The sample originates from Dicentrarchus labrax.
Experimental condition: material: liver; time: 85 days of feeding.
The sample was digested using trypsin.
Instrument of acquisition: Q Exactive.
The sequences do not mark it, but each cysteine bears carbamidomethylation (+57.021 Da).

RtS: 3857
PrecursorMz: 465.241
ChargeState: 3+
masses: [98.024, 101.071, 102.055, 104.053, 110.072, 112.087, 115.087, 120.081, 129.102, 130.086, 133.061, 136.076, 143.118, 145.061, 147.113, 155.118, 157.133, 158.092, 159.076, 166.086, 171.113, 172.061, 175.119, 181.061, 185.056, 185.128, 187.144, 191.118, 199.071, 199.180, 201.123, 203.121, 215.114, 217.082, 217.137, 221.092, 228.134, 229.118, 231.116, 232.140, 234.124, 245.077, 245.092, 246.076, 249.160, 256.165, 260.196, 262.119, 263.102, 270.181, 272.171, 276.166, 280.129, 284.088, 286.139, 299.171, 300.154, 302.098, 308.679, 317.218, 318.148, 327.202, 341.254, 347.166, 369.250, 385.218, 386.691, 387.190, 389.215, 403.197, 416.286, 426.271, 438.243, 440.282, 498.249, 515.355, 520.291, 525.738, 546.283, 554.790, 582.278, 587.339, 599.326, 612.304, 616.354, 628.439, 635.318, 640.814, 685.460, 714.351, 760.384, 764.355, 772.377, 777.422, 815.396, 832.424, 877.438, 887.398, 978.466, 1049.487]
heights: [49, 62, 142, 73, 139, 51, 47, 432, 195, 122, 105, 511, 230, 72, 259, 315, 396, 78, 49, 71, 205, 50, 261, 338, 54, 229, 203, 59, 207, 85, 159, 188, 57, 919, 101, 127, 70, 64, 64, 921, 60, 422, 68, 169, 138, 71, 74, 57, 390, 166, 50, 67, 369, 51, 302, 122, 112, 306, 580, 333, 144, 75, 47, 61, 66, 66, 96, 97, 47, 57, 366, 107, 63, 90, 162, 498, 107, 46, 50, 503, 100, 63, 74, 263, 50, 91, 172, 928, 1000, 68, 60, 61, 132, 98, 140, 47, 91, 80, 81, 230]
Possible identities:
1. IGDLYTDLRDGR, near certain, 99%
Modified residues: none
Formula: C59H96N18O21
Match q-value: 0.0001
Protein: Spectrin beta chain (sptbn2, A0A8C4DBY1)
Precursor neutral mass: 1392.701 Da
Residues the ladder does not order: T6-D7, L8-R9
What each peak is: [(640.814, "y11^2"), (232.140, "y2"), (308.679, "y5^2"), (136.076, "imm Y"), (554.790, "y9^2"), (286.139, "b3"), (612.304, "y10^2"), (175.119, "y1"), (143.118, "a2"), (171.113, "b2"), (498.249, "y8^2"), (815.396, "y7-NH3"), (978.466, "y8-NH3"), (158.092, "y1-NH3"), (599.326, "y5-NH3"), (714.351, "y6-NH3"), (385.218, "internal DLR"), (347.166, "y3"), (215.114, "y2-NH3"), (112.087, "imm R-NH3"), (546.283, "y9-NH3^2"), (616.354, "y5"), (832.424, "y7")]